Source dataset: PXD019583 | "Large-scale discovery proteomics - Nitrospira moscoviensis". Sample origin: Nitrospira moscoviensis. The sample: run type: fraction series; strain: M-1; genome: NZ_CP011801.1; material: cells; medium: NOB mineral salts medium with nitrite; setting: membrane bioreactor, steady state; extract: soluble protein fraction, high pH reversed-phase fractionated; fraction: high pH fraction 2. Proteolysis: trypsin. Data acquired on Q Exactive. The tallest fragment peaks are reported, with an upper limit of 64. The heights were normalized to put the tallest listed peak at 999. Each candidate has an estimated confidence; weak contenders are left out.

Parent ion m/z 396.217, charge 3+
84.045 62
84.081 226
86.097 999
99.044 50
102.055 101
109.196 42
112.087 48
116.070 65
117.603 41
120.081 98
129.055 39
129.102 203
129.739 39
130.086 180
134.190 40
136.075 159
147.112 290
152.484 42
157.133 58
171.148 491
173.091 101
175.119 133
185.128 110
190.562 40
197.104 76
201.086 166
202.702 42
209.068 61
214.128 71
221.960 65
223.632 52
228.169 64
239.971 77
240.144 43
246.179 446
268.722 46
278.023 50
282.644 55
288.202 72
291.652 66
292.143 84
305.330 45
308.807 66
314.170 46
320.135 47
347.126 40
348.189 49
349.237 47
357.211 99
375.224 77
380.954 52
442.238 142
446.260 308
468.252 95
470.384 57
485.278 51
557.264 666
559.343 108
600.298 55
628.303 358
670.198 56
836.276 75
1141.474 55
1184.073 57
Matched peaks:
| m/z | ion |
|---|---|
| 84.05 | Imm-E-H2O |
| 84.08 | Imm-K-NH3 |
| 86.10 | Imm-L/I |
| 102.06 | Imm-E |
| 112.09 | Imm-R-NH3 |
| 129.10 | y1-H2O |
| 130.09 | y1-NH3 |
| 147.11 | y1 |
| 157.13 | int(AL-CO) |
| 173.09 | int(AE-CO) |
| 185.13 | int(AL) |
| 197.10 | b2-NH3 |
| 201.09 | int(AE) |
| 214.13 | b2 |
| 223.63 | y4++ |
| 228.17 | y2-H2O |
| 246.18 | y2 |
| 314.17 | int(LAE) |
| 357.21 | y3-H2O |
| 375.22 | y3 |
| 442.24 | b4 |
| 446.26 | y4 |
| 557.26 | b5 |
| 559.34 | y5 |
| 628.30 | b6 |
Proposed sequence: GRLDDALAEVK
P(correct): 99%
PTMs: none
Elemental formula: C50H87N15O18
Monoisotopic mass: 1185.6354 Da
Protein's organism: Nitrospira moscoviensis
Measured neutral mass: 1185.629 Da